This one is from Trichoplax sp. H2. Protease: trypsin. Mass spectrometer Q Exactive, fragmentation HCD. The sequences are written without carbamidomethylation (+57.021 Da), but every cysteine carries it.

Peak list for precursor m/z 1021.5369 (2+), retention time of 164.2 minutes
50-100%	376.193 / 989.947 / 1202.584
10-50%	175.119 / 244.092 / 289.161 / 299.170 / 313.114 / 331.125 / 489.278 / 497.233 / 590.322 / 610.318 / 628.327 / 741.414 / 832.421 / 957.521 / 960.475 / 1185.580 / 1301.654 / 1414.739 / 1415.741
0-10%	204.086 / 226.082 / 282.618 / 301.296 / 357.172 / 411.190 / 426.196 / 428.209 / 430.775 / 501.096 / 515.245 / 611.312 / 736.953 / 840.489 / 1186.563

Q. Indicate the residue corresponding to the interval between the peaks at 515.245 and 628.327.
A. The two peaks differ by 113.082; this matches leucine or isoleucine (L/I), residue mass 113.084.

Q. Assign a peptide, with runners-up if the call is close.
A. AINESILVNQQNQTISNR, probability 99%

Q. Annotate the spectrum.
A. 175.119 is y1, 226.082 is int(NE-18), 244.092 is int(NE), 289.161 is y2, 299.170 is b3, 313.114 is int(NES-18), 331.125 is int(NES), 376.193 is y3, 411.190 is b4-17, 428.209 is b4, 489.278 is y4, 497.233 is b5-18, 515.245 is b5, 590.322 is y5, 610.318 is b6-18, 611.312 is b6-17, 628.327 is b6, 741.414 is b7, 832.421 is y7, 840.489 is b8, 960.475 is y8, 1202.584 is y10, 1301.654 is y11, 1414.739 is y12, 1415.741 is y12 isotope

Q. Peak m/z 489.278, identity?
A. The ion y4 gives the peak at m/z 489.278; it corresponds to the last 4 residues (ISNR), charge 1+.

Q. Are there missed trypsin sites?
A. Zero missed sites.